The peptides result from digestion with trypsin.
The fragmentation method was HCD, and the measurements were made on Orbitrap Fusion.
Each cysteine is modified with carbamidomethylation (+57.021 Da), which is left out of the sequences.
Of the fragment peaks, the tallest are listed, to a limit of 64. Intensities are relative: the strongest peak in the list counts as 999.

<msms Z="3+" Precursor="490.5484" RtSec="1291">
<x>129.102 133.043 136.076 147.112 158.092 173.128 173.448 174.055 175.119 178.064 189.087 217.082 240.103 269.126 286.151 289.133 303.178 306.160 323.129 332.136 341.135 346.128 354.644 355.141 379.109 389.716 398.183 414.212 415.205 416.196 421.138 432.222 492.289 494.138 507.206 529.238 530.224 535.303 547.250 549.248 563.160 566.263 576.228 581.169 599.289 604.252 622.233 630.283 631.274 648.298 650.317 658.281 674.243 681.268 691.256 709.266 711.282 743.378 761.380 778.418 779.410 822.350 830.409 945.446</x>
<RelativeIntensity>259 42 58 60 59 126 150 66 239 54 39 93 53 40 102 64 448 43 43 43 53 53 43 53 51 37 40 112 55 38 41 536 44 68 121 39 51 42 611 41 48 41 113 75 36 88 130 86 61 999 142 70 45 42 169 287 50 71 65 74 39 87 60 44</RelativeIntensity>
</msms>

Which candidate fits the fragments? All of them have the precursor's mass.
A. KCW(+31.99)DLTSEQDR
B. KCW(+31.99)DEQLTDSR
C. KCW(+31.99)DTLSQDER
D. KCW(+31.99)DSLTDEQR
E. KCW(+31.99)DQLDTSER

(D)
Ion matches (b and y): 5 for A, 4 for B, 5 for C, 12 for D and 4 for E.

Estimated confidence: fairly high, 90%
Annotated peaks: {"C(cam) immonium": 133.043, "y1-NH3": 158.092, "y1": 175.119, "TD-CO internal": 189.087, "TD internal": 217.082, "y2-NH3": 286.151, "b2": 289.133, "y2": 303.178, "b5-H2O^2+": 346.128, "b5^2+": 355.141, "CW(+31.99) internal": 379.109, "y3-H2O": 414.212, "y7-NH3^2+": 416.196, "W(+31.99)DS internal": 421.138, "y3": 432.222, "CW(+31.99)D internal": 494.138, "b3": 507.206, "y4-H2O": 529.238, "y4-NH3": 530.224, "y4": 547.250, "CW(+31.99)DS internal": 581.169, "b4": 622.233, "y5-H2O": 630.283, "y5-NH3": 631.274, "y5": 648.298, "a5": 681.268, "b5-H2O": 691.256, "b5": 709.266, "y6-H2O": 743.378, "y6": 761.380, "b6": 822.350, "y7-H2O": 830.409}